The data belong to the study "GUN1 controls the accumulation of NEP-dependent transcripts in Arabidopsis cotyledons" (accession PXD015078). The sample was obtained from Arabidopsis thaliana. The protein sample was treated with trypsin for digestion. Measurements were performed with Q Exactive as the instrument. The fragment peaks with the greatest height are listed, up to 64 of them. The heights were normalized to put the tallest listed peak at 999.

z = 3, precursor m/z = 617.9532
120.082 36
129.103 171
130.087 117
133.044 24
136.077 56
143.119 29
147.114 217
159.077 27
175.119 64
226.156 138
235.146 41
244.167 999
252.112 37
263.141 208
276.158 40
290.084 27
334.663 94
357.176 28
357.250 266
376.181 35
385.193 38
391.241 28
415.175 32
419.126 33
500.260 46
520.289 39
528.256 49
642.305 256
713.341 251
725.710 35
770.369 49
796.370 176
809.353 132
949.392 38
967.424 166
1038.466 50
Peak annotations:
y1+ +K	147.11
y3+ +MI	391.24
y4+ +E	520.29
y6+ +C[Carbamidomethyl]E	809.35
y8+ +GT	967.42
y9+ +A	1038.47
b2+ +GH[Carbamidomethyl]	252.11
b3+ +Y	415.18
b4+ +L	528.26
b5+ +N	642.31
b6+ +A	713.34
b6++	357.18
y1-H2O+	129.10
y1-NH3+	130.09
b7-H2O+	796.37
internal-GT	159.08
internal-C[Carbamidomethyl]E	290.08
internal-C[Carbamidomethyl]EE	419.13
C(cam) immonium	133.04
Y immonium	136.08
Peptide matches:
#1 GH[Carbamidomethyl]YLNATAGTC[Carbamidomethyl]EEMIK, speculative
#2 [Carbamidomethyl]-GHYLNATAGTC[Carbamidomethyl]EEMIK, speculative
#3 [Carbamidomethyl]-GHYLNATAGTC[Carbamidomethyl]EEMLK, speculative
Neutral mass: 1850.838 Da